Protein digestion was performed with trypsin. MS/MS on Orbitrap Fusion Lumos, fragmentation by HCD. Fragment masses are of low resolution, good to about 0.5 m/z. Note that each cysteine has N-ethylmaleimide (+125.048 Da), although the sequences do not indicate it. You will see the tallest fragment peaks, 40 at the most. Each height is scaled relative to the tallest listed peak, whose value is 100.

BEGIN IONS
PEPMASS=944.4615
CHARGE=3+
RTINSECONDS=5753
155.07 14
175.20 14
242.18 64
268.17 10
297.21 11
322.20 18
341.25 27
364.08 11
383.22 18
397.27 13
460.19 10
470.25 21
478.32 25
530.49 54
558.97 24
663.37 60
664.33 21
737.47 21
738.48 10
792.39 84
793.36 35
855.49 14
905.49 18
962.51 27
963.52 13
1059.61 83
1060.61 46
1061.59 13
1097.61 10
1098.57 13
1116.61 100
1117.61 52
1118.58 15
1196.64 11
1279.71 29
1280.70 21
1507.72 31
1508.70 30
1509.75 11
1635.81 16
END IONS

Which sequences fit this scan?
- LQVEPAVDTSGVQCYGPGIEGQGVFR | near certain, 99%

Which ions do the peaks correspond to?
y(1) = 175.20, b(2) = 242.18, y(2) = 322.20, b(3) = 341.25, b(4) = 470.25, y(4) = 478.32, y(10)(2+) = 530.49, y(11)(2+) = 558.97, y(6) = 663.37, y(6) 13C = 664.33, b(7) = 737.47, b(7) 13C = 738.48, y(7) = 792.39, y(7) 13C = 793.36, y(8) = 905.49, y(9) = 962.51, y(9) 13C = 963.52, y(10) = 1059.61, y(10) 13C = 1060.61, b(11) = 1097.61, y(11)-18 = 1098.57, y(11) = 1116.61, y(11) 13C = 1117.61, b(12) = 1196.64, y(12) = 1279.71, y(12) 13C = 1280.70, y(13) = 1507.72, y(13) 13C = 1508.70, y(14) = 1635.81

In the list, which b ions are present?
b2, b3, b4, b7, b11 and b12.

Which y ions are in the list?
y1, y2, y4, y6, y7, y8, y9, y10, y11, y12, y13 and y14.